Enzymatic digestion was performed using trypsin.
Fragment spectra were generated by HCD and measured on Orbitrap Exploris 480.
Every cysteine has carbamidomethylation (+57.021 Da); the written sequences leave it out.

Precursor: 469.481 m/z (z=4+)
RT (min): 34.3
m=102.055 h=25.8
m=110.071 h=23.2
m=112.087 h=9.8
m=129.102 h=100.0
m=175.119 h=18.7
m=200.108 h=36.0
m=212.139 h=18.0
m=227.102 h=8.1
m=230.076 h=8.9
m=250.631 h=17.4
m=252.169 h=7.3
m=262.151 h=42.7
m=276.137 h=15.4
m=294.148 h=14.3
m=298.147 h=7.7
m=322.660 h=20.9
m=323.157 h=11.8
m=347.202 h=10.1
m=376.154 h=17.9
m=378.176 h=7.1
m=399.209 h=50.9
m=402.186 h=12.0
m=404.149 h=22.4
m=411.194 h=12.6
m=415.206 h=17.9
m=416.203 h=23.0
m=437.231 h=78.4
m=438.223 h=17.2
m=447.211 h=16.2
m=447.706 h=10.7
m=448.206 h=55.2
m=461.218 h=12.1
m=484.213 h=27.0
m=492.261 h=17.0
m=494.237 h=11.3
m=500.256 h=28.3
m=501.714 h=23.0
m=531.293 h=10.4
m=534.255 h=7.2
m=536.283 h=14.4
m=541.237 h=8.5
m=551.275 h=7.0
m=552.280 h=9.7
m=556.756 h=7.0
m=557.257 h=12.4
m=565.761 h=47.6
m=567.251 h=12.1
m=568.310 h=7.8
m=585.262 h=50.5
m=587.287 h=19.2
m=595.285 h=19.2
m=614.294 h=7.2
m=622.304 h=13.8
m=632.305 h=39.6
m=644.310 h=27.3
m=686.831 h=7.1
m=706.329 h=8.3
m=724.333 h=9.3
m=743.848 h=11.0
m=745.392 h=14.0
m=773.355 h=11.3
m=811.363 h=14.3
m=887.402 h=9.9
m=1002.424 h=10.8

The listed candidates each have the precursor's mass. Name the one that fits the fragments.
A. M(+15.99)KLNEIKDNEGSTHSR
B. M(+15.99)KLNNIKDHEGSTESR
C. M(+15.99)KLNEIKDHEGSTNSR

A
b and y ion matches: 22 for A, 5 for B and 13 for C.

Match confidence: 99%
Ion assignments:
399.21 y3
565.76 y10 2+
262.15 y2
632.31 b5
200.11 y3 2+
500.26 y4
644.31 y6
102.06 immonium E
110.07 immonium H
501.71 y9 2+
322.66 y6 2+
587.29 y5
175.12 y1
212.14 b2-CH4SO
415.21 y11 3+
250.63 y4 2+
276.14 b2
294.15 y5 2+
745.39 b6
622.30 y11 2+
773.36 y7
743.85 y13 2+
1002.42 y9
887.40 y8
112.09 immonium R-NH3
230.08 internal DN
568.31 b5-CH4SO
614.29 b5-H2O
686.83 y12 2+
378.18 y7-H2O 2+
556.76 y10-H2O 2+
Further peaks fit a co-eluting peptide: RPDDTPETM(+15.99)TAR (3+, m/z 469.22): y3 347.20, b4 484.21, y4 494.24, b5 585.26, y5 595.29, y6 724.33, b7 811.36